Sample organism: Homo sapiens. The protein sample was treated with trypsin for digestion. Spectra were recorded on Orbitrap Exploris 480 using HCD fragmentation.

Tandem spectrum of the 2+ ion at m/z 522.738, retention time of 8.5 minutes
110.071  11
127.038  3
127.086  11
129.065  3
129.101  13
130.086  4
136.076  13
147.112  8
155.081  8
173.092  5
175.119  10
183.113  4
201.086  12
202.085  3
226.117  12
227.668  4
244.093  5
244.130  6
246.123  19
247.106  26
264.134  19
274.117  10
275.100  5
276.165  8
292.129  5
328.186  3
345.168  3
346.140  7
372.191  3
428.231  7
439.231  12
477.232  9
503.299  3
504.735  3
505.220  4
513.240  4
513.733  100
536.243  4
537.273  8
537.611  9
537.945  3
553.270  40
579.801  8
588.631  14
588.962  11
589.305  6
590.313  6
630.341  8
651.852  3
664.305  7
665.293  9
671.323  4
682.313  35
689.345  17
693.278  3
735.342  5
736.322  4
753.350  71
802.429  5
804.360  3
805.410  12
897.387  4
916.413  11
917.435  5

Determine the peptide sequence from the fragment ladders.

The precursor, m/z 522.738 with charge state 2+, has neutral mass 1043.461 Da.

y ladder, read from the C-terminal end, beginning with water plus a proton (19.018):
y1 175.119: +156.101 = R
y2 276.165: +101.046 = T
y3 439.231: +163.066 = Y
y4 553.270: +114.039 = N
y5 682.313: +129.043 = E
y6 753.350: +71.037 = A
y7 916.413: +163.063 = Y
Delta mass, final y ion to intact peptide (MH+): 128.06 = Q

So the match is QYAENYTR, and its mass works out to 1043.467 Da.

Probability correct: 0.99
Matched peaks: 513.733 = prec-18^2 | 753.350 = y6 | 553.270 = y4 | 682.313 = y5 | 264.134 = a2 | 136.076 = immonium Y | 201.086 = internal AE | 439.231 = y3 | 916.413 = y7 | 175.119 = y1 | 274.117 = b2-18 | 665.293 = y5-17 | 276.165 = y2 | 664.305 = y5-18 | 346.140 = b3-17 | 173.092 = internal AE-28 | 275.100 = b2-17 | 292.129 = b2 | 735.342 = y6-18 | 244.093 = internal EN | 736.322 = y6-17 | 536.243 = y4-17